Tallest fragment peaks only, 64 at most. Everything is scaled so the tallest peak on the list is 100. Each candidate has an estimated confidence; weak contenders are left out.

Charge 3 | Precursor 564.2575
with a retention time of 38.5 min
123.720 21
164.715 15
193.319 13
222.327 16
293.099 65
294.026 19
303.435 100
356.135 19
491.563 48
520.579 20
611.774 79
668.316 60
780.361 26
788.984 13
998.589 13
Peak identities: 611.774 [y11^2], 668.316 [y12^2], 491.563 [y13^3], 780.361 [y14^2], 520.579 [y14^3], 356.135 [b3]
Assignment: MSHIC[Carbamidomethyl]RC[Carbamidomethyl]GTTSAPGR, possible, 60%
Measured neutral mass: 1689.751 Da

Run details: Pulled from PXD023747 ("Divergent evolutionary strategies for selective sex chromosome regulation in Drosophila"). This sample is of Drosophila virilis origin. Sample conditions: treatment: FLAG pull-down of MSL2vir-FLAG; extract: anti-FLAG affinity purification, on-bead tryptic digest. The digesting enzyme was trypsin. Note that the data were acquired on Q Exactive HF with HCD fragmentation.